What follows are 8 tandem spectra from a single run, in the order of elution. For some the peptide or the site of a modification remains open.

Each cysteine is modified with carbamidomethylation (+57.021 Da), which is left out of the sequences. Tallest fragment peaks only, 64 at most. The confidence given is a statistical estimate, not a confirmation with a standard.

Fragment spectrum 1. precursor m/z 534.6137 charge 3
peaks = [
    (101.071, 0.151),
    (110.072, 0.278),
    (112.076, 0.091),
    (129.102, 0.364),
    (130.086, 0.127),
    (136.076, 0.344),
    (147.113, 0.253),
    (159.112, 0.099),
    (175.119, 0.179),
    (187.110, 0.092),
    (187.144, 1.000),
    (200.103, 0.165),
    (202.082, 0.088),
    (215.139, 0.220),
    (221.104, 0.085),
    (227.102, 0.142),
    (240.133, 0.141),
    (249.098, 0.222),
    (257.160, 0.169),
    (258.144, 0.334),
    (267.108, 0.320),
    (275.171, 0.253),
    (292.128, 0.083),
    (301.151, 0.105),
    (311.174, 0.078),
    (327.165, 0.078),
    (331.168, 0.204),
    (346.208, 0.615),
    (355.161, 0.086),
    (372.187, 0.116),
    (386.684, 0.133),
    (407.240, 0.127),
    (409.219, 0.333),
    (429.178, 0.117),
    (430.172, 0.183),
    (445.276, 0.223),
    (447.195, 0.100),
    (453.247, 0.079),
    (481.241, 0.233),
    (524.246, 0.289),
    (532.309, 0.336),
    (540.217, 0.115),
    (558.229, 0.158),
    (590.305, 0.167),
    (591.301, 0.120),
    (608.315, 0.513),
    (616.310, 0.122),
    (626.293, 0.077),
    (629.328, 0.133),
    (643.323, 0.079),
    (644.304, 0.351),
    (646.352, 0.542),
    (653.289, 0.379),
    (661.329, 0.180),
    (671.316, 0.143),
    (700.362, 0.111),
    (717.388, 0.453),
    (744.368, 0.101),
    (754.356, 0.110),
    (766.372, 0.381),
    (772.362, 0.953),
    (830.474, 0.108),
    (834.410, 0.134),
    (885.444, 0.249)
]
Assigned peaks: 147.113 [y1 +K], 275.171 [y2 +Q], 346.208 [y3 +A], 445.276 [y4 +V], 532.309 [y5 +S], 646.352 [y6 +N], 717.388 [y7 +A], 830.474 [y8 +I], 215.139 [b2 +TL], 481.241 [b4 +EH], 644.304 [b5 +Y], 772.362 [b6 +Q], 386.684 [b6^2], 885.444 [b7 +I], 129.102 [y1-H2O], 130.086 [y1-NH3], 257.160 [y2-H2O], 258.144 [y2-NH3], 629.328 [y6-NH3], 700.362 [y7-NH3], 626.293 [b5-H2O], 754.356 [b6-H2O], 187.144 [a2], 453.247 [a4], 616.310 [a5], 744.368 [a6], 200.103 [int. AQ], 202.082 [int. NS], 249.098 [int. EH-H2O], 267.108 [int. EH], 292.128 [int. YQ], 301.151 [int. NSV], 372.187 [int. ANSV], 430.172 [int. EHY], 558.229 [int. EHYQ], 101.071 [Imm-Q], 110.072 [Imm-H], 136.076 [Imm-Y]
Proposed sequence: TLEHYQIANSVAQK 0.99
Elemental formula: C70H112N20O23
Bonds covered: 11 of 13
From protein: Protein translocase subunit SecA (secA, A0AAI8MM41)
Neutral mass: 1600.819 Da

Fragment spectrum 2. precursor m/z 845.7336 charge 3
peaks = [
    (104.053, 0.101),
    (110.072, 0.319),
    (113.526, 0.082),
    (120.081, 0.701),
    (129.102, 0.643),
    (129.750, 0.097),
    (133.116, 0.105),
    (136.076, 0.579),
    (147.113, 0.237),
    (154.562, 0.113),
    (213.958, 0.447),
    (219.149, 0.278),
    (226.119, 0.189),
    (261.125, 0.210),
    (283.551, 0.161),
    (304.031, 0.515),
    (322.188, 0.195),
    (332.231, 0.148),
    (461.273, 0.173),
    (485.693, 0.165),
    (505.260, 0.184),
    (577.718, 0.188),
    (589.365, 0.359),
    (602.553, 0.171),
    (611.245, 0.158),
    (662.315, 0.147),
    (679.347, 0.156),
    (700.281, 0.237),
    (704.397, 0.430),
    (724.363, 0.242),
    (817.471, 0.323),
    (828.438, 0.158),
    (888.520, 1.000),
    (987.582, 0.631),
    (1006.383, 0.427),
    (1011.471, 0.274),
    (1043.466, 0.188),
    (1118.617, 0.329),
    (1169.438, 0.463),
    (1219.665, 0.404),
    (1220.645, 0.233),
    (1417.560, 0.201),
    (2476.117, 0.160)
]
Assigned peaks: 147.113 [y1 +K], 332.231 [y3 +GK], 461.273 [y4 +E], 589.365 [y5 +K], 704.397 [y6 +D], 817.471 [y7 +I], 888.520 [y8 +A], 987.582 [y9 +V], 1118.617 [y10 +M], 1219.665 [y11 +T], 1006.383 [b8], 1169.438 [b9 +Y], 1417.560 [b11 +FT], 129.102 [y1-H2O], 700.281 [b11-H2O^2], 219.149 [a2], 104.053 [Imm-M], 110.072 [Imm-H], 120.081 [Imm-F], 136.076 [Imm-Y]
Proposed sequence: FVTHCNSCYFTMVAIDKEGKK 0.99
Elemental formula: C111H171N29O33S3
Bonds covered: 12 of 20
Neutral mass: 2534.179 Da

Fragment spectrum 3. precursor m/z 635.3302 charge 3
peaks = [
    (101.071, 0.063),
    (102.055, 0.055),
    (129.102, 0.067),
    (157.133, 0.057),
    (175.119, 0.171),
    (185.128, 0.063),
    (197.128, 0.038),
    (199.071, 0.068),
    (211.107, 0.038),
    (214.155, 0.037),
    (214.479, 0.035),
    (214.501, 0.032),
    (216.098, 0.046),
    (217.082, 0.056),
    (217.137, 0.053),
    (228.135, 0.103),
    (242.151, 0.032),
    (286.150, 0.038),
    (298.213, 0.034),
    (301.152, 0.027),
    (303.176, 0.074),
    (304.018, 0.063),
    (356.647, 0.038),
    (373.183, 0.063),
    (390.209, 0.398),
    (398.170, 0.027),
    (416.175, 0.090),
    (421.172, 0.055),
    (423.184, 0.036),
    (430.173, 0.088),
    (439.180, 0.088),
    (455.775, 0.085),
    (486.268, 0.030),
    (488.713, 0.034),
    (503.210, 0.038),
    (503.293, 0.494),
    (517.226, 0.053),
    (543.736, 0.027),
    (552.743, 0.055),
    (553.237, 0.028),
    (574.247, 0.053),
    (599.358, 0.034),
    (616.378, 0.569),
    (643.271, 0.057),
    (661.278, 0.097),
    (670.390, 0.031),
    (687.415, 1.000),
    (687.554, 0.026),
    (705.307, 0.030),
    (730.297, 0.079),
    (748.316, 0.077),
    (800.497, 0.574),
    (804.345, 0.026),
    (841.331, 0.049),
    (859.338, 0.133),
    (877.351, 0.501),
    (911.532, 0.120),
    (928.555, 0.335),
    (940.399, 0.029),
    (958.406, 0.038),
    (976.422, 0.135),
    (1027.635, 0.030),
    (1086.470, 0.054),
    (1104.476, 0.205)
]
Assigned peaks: 175.119 [y1 +R], 303.176 [y2 +Q], 390.209 [y3 +S], 503.293 [y4 +L], 616.378 [y5 +L], 687.415 [y6 +A], 800.497 [y7 +I], 928.555 [y8 +Q], 301.152 [b3 +DGK], 416.175 [b4 +D], 517.226 [b5 +T], 574.247 [b6 +G], 661.278 [b7 +S], 748.316 [b8 +S], 877.351 [b9 +E], 439.180 [b9^2], 976.422 [b10 +V], 488.713 [b10^2], 1104.476 [b11 +Q], 552.743 [b11^2], 286.150 [y2-NH3], 373.183 [y3-NH3], 486.268 [y4-NH3], 670.390 [y6-NH3], 911.532 [y8-NH3], 455.775 [y8-H2O^2], 398.170 [b4-H2O], 643.271 [b7-H2O], 730.297 [b8-H2O], 859.338 [b9-H2O], 430.173 [b9-H2O^2], 958.406 [b10-H2O], 1086.470 [b11-H2O], 543.736 [b11-H2O^2], 157.133 [int. IA-CO], 185.128 [int. IA], 199.071 [int. DT-H2O], 214.155 [int. QI-CO], 216.098 [int. SQ], 217.082 [int. DT], 228.135 [int. VQ], 242.151 [int. QI], 298.213 [int. IAL], 101.071 [Imm-Q], 102.055 [Imm-E]
Proposed sequence: DGKDTGSSEVQIALLSQR 0.99
Elemental formula: C78H134N24O31
Bonds covered: 15 of 17
From protein: Small ribosomal subunit protein uS15 (rpsO, A0AAI8MLC5)
Neutral mass: 1902.969 Da

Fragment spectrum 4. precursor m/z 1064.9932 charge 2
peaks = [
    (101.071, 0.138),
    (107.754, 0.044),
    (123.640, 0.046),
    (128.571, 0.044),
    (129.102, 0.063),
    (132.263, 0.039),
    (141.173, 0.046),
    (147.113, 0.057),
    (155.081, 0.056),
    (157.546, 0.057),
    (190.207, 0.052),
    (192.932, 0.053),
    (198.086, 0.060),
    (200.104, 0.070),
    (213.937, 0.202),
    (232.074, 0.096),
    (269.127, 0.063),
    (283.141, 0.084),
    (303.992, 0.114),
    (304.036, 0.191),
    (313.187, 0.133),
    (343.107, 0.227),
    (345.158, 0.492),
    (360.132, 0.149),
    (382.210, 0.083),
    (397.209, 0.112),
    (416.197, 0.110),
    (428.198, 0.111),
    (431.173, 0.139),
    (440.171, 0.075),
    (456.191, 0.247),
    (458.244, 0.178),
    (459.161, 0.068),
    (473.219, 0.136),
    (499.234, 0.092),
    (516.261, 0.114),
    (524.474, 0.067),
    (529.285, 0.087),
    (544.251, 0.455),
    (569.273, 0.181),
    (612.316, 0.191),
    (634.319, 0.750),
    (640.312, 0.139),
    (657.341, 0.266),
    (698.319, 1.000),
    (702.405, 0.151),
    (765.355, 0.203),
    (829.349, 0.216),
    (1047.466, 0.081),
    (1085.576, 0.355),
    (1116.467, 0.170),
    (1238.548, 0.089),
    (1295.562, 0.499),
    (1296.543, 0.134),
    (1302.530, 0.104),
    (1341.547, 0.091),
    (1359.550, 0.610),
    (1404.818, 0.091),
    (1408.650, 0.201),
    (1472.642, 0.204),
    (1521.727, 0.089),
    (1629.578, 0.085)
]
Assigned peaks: 147.113 [y1 +K], 397.209 [y3 +YS], 698.319 [y6 +PGM(ox)], 829.349 [y7 +M], 1116.467 [y10 +SAE], 1302.530 [y12 +GE], 1359.550 [y13 +G], 1472.642 [y14 +I], 313.187 [b3 +IAQ], 473.219 [b4 +C], 544.251 [b5 +A], 657.341 [b6 +L], 129.102 [y1-H2O], 634.319 [y6-CH4SO], 765.355 [y7-CH4SO], 1295.562 [y13-CH4SO], 1341.547 [y13-H2O], 1408.650 [y14-CH4SO], 1521.727 [y15-CH4SO], 456.191 [b4-NH3], 640.312 [b6-NH3], 516.261 [a5], 345.158 [int. CAL], 360.132 [int. AQC], 431.173 [int. AQCA], 458.244 [int. CALI], 101.071 [Imm-Q]
Proposed sequence: IAQCALIGGESAEMPGM(ox)YSK 0.70; IAQCALIGGESAEMP(ox)GMYSK 0.20; IAQCALIGGESAEM(ox)PGMYSK 0.05
From protein: Phosphoribosylformylglycinamidine cyclo-ligase (purM, A0AAI8QI41)
Neutral mass: 2127.972 Da

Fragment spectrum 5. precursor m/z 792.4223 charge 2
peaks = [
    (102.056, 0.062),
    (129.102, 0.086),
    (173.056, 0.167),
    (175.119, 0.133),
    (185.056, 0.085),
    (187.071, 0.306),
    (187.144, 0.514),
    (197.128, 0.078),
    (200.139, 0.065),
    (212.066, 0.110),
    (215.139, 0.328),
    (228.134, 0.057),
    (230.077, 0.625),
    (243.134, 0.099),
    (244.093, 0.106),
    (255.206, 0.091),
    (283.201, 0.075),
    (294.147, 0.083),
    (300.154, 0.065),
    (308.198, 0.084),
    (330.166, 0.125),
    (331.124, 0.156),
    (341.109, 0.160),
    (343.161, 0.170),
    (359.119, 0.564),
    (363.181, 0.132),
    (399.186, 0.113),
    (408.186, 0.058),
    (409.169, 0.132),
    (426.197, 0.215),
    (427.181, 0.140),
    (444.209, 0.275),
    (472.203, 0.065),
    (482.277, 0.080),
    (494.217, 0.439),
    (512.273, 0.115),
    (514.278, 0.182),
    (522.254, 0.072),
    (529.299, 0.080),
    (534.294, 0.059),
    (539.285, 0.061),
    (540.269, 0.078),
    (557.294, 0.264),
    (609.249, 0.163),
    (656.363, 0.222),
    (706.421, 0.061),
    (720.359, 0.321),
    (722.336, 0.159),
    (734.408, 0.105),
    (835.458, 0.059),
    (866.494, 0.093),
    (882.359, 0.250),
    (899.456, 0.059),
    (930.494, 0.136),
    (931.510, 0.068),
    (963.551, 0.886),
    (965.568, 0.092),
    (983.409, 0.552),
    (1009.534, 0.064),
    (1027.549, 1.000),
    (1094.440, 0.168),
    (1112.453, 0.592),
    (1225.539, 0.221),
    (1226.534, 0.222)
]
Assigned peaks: 294.147 [y2 +M(ox)K], 720.359 [y6], 930.494 [y8 +PL], 1027.549 [y9 +P], 514.278 [y9^2], 215.139 [b2 +TI], 330.166 [b3 +D], 444.209 [b4 +N], 557.294 [b5 +L], 129.102 [y1-H2O], 656.363 [y6-CH4SO], 866.494 [y8-CH4SO], 963.551 [y9-CH4SO], 1009.534 [y9-H2O], 482.277 [y9-CH4SO^2], 197.128 [b2-H2O], 426.197 [b4-H2O], 427.181 [b4-NH3], 539.285 [b5-H2O], 540.269 [b5-NH3], 187.144 [a2], 529.299 [a5], 308.198 [int. LPP], 343.161 [int. IDN], 534.294 [int. PPLPE], 102.056 [Imm-E]
Proposed sequence: TIDNLPPLPETVM(ox)K 0.99
Elemental formula: C70H118N16O23S
Bonds covered: 7 of 13
Neutral mass: 1582.830 Da

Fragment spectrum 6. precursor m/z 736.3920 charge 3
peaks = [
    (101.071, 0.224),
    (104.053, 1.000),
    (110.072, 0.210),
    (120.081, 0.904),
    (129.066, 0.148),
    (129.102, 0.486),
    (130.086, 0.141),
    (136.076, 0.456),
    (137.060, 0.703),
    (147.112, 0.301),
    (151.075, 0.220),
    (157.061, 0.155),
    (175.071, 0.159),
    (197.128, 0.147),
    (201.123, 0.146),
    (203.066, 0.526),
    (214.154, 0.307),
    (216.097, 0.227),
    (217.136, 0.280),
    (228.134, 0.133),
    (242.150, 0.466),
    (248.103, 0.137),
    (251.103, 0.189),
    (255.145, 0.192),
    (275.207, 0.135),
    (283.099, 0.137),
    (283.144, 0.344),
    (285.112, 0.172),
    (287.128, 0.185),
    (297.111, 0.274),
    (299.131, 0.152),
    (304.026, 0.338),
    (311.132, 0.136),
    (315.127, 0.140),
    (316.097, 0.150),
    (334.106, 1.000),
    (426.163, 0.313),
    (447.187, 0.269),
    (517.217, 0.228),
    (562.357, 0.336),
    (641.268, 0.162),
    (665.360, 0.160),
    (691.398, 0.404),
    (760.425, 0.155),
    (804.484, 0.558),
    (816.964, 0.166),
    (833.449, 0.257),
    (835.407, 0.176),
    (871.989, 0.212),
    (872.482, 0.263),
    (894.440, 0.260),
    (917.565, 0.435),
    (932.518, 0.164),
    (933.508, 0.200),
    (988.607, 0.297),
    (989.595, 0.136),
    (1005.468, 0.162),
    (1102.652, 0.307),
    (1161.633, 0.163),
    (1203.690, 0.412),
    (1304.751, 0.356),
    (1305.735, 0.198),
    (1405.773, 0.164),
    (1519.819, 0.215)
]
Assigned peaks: 147.112 [y1 +K], 275.207 [y2 +K], 562.357 [y5 +SSL], 691.398 [y6 +E], 804.484 [y7 +L], 917.565 [y8 +L], 988.607 [y9 +A], 1102.652 [y10 +N], 1203.690 [y11 +T], 1304.751 [y12 +T], 1405.773 [y13 +T], 1519.819 [y14 +N], 760.425 [y14^2], 816.964 [y15^2 +I], 203.066 [b2 +SD], 334.106 [b3 +M], 447.187 [b4 +L], 129.102 [y1-H2O], 130.086 [y1-NH3], 871.989 [y16-H2O^2], 872.482 [y16-NH3^2], 316.097 [b3-H2O], 175.071 [a2], 201.123 [int. SL], 214.154 [int. LQ-CO], 216.097 [int. NT], 228.134 [int. IN], 242.150 [int. LQ], 101.071 [Imm-Q], 104.053 [Imm-M]
Proposed sequence: SDMLQINTTTNALLESSLKK 0.99
Elemental formula: C93H163N25O34S
Bonds covered: 16 of 19
From protein: MotA/TolQ/ExbB proton channel domain-containing protein (HCBAA847_1200, A0AAI8MNA7)
Neutral mass: 2206.154 Da

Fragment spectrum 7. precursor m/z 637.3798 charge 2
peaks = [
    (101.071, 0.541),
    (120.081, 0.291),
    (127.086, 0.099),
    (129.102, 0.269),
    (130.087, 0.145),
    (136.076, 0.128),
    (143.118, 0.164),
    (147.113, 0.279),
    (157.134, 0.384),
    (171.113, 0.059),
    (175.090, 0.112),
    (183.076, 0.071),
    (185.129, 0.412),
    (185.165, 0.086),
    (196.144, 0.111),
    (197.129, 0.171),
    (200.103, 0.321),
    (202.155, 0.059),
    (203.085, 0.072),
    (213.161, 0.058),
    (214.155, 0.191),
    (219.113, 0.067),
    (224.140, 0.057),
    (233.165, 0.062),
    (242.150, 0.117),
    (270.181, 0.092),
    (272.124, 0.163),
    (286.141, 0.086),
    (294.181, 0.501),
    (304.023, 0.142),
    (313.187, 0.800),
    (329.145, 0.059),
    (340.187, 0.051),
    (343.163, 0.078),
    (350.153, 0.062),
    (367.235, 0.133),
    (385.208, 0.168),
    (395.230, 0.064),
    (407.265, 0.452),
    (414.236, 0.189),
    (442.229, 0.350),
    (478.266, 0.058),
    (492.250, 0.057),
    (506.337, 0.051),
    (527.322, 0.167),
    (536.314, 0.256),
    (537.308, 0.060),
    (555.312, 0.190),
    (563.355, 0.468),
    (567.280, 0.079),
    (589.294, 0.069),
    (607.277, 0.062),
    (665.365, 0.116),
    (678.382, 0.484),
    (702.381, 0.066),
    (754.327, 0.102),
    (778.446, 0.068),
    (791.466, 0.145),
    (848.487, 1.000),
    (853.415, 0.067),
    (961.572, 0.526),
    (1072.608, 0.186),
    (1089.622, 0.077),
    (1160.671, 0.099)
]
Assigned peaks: 147.113 [y1 +K], 294.181 [y2 +F], 407.265 [y3 +I], 506.337 [y4 +V], 563.355 [y5 +G], 678.382 [y6 +D], 791.466 [y7 +I], 848.487 [y8 +G], 961.572 [y9 +L], 1089.622 [y10 +Q], 1160.671 [y11 +A], 185.129 [b2 +IA], 313.187 [b3 +Q], 129.102 [y1-H2O], 130.087 [y1-NH3], 1072.608 [y10-NH3], 536.314 [y10-H2O^2], 157.134 [a2], 143.118 [int. LG-CO], 171.113 [int. LG], 185.165 [int. VI-CO], 200.103 [int. AQ], 213.161 [int. VI], 214.155 [int. QL-CO], 242.150 [int. QL], 270.181 [int. GVI], 272.124 [int. DGV], 286.141 [int. GID], 343.163 [int. GIDG], 385.208 [int. IDGV], 101.071 [Imm-Q], 120.081 [Imm-F]
Proposed sequence: IAQLGIDGVIFK 0.99
Elemental formula: C60H100N14O16
Bonds covered: 11 of 11
Neutral mass: 1272.745 Da

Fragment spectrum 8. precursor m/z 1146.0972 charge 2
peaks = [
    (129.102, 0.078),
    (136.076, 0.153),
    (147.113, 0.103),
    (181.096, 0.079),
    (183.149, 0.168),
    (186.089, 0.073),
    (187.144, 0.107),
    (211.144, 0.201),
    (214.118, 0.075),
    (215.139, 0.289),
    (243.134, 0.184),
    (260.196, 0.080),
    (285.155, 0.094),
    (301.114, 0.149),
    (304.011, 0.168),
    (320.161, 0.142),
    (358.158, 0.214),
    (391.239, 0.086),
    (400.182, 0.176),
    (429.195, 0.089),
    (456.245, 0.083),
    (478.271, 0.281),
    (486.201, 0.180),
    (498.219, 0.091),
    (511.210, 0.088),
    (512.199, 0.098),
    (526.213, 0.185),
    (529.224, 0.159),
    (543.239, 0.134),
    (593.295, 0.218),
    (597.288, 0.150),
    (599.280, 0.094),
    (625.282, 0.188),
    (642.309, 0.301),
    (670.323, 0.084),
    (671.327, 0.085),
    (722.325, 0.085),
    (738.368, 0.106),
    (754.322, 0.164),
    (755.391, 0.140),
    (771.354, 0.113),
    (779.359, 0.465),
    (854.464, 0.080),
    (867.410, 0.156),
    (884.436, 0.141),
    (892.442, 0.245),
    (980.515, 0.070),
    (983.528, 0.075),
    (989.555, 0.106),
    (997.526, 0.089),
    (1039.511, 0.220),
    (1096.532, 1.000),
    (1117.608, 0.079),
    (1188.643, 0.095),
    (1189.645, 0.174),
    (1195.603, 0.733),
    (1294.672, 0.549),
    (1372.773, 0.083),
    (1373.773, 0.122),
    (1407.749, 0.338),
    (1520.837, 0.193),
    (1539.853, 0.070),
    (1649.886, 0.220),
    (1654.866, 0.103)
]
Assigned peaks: 147.113 [y1 +K], 260.196 [y2 +L], 391.239 [y3 +M], 478.271 [y4 +S], 593.295 [y5 +D], 779.359 [y7 +GE], 892.442 [y8 +L], 1039.511 [y9 +F], 1096.532 [y10 +G], 1195.603 [y11 +V], 1294.672 [y12 +V], 1407.749 [y13 +L], 1520.837 [y14 +L], 1649.886 [y15 +E], 243.134 [b2 +LE], 358.158 [b3 +D], 429.195 [b4 +A], 543.239 [b5 +N], 642.309 [b6 +V], 771.354 [b7 +E], 884.436 [b8 +L], 997.526 [b9 +L], 129.102 [y1-H2O], 526.213 [b5-NH3], 625.282 [b6-NH3], 754.322 [b7-NH3], 867.410 [b8-NH3], 215.139 [a2], 214.118 [int. NV], 285.155 [int. ANV], 301.114 [int. DAN], 400.182 [int. DANV], 456.245 [int. NVEL]
Proposed sequence: LEDANVELLVVGFLGEDSMLK 0.99
Elemental formula: C102H167N23O34S
Bonds covered: 18 of 20
Neutral mass: 2290.180 Da

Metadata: Species sampled: Helicobacter cinaedi CCUG 18818 = ATCC BAA-847. The sample: strain: ATCC BAA-847. Protease used: trypsin. Instrument of acquisition: Q Exactive HF.